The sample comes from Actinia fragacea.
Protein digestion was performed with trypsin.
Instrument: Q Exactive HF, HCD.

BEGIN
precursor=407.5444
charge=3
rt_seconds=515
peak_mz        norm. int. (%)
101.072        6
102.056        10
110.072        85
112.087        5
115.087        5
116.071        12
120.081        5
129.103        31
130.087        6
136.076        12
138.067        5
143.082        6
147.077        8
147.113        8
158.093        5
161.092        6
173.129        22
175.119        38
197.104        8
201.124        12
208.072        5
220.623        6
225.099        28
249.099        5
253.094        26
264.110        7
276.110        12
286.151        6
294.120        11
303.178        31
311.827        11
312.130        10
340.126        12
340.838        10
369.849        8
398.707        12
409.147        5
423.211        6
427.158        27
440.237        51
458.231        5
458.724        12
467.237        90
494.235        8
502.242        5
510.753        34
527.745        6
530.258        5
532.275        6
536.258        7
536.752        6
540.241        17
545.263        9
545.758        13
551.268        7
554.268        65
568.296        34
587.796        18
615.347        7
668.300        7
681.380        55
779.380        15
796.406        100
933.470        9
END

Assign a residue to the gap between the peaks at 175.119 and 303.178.
Between the peaks lies a gap of 128.059, matching glutamine (Q), for which the residue mass is 128.059.

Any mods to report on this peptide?
No modification to report.

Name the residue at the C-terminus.
Residue: arginine (R).

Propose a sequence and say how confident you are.
- ISSHDLQHQR 99%

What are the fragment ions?
101.07 [imm. Q] | 110.07 [imm. H] | 112.09 [imm. R-NH3] | 158.09 [y1-NH3] | 173.13 [a2] | 175.12 [y1] | 197.10 [int. SH-CO] | 201.12 [b2] | 220.62 [y3(2+)] | 225.10 [int. SH] | 253.09 [int. HD] | 286.15 [y2-NH3] | 294.12 [int. SSH-H2O] | 303.18 [y2] | 311.83 [y7(3+)] | 312.13 [int. SSH] | 340.13 [int. SHD] | 340.84 [y8(3+)] | 369.85 [y9(3+)] | 398.71 [y6(2+)] | 423.21 [y3-NH3] | 427.16 [int. SSHD] | 440.24 [y3] | 458.23 [y7-H2O(2+)] | 458.72 [y7-NH3(2+)] | 467.24 [y7(2+)] | 494.24 [int. HDLQ] | 502.24 [y8-NH3(2+)] | 510.75 [y8(2+)] | 540.24 [b5] | 545.26 [y9-H2O(2+)] | 545.76 [y9-NH3(2+)] | 551.27 [y4-NH3] | 554.27 [y9(2+)] | 568.30 [y4] | 681.38 [y5] | 779.38 [y6-NH3] | 796.41 [y6] | 933.47 [y7]